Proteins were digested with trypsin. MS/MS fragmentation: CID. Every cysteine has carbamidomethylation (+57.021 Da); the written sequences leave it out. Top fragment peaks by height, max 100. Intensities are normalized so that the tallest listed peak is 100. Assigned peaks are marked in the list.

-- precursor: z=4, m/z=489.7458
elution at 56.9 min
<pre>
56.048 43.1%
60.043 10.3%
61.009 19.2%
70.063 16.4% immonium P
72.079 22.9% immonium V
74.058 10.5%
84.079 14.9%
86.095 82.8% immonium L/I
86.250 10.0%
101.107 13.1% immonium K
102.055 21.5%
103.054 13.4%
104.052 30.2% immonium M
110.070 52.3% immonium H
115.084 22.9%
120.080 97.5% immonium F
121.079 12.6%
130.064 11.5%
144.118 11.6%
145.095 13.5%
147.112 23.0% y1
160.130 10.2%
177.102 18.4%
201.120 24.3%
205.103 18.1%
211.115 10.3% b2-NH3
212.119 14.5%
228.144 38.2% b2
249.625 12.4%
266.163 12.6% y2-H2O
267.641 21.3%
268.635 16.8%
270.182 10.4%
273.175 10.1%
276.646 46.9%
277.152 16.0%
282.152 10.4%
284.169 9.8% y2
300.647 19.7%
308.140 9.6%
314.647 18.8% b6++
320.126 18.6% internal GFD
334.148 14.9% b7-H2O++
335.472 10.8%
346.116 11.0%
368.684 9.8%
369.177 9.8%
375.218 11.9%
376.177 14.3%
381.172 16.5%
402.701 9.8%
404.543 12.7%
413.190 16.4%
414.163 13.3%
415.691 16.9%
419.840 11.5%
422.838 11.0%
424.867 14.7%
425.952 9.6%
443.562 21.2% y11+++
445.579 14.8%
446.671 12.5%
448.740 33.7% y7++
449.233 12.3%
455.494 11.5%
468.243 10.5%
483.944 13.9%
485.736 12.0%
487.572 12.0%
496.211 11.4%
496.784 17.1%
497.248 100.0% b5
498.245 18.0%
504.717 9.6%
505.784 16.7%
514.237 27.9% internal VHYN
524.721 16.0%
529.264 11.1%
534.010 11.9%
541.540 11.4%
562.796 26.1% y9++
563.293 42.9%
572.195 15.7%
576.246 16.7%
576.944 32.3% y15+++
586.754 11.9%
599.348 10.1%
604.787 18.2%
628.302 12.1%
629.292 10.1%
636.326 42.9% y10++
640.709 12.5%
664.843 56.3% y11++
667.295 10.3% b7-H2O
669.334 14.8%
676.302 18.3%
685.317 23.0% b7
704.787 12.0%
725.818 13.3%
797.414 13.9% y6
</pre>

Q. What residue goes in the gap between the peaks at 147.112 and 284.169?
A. Between the peaks lies a gap of 137.057, matching histidine (H), for which the residue mass is 137.059.

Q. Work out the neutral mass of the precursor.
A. 1954.954 Da, the result of (m/z minus 1.00728) times 4.

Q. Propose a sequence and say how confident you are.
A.
* ARPGDMGFDIVHYNVHK (prob. 0.99)

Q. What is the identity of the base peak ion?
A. The peak at m/z 497.248 is assigned to b5, which represents the first 5 residues (ARPGD), charge 1+.

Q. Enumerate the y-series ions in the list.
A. y1, y2, y6, y7, y9, y10, y11 and y15.

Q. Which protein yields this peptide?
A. glycine dehydrogenase (aminomethyl-transferring) (gcvP, I3R782), residues 252 to 268.